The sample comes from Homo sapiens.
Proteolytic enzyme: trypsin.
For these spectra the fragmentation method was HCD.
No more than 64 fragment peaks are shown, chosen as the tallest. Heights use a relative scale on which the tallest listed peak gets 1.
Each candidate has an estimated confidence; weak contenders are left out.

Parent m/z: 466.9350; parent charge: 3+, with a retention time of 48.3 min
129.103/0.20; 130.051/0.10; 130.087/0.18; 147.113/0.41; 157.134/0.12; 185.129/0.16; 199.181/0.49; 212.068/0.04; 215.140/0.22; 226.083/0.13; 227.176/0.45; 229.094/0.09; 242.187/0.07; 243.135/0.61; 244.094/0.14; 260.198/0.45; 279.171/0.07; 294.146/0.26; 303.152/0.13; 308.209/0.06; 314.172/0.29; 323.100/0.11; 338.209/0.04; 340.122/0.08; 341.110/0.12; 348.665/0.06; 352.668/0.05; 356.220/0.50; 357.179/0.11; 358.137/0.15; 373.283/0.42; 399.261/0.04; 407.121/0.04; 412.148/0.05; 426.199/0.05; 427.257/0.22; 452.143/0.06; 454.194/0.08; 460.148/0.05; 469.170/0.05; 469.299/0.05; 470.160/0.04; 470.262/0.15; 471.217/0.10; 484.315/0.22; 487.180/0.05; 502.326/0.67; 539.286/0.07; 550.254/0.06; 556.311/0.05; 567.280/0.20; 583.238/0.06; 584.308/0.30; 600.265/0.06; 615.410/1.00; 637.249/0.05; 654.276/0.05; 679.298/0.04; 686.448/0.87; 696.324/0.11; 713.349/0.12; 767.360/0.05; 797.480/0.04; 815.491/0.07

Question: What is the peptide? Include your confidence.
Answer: KDEPDKAIELLK
Probability correct: 0.99

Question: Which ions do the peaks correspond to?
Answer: y1-H2O at 129.103; y1-NH3 at 130.087; y1 at 147.113; internal AI-CO at 157.134; internal AI at 185.129; internal LL-CO at 199.181; internal IE-CO at 215.140; internal LL at 227.176; y2-H2O at 242.187; internal IE at 243.135; y2 at 260.198; y5²⁺ at 308.209; internal AIE at 314.172; internal IEL-H2O at 338.209; b6-NH3²⁺ at 348.665; internal IEL at 356.220; b6²⁺ at 357.179; y3 at 373.283; y7-NH3²⁺ at 399.261; internal AIEL at 427.257; y4-H2O at 484.315; y4 at 502.326; y5 at 615.410; y6 at 686.448; b6-NH3 at 696.324; b6 at 713.349; b7-NH3 at 767.360

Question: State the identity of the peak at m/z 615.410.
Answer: At m/z 615.410: y5, corresponding to the last 5 residues (IELLK), charge 1+.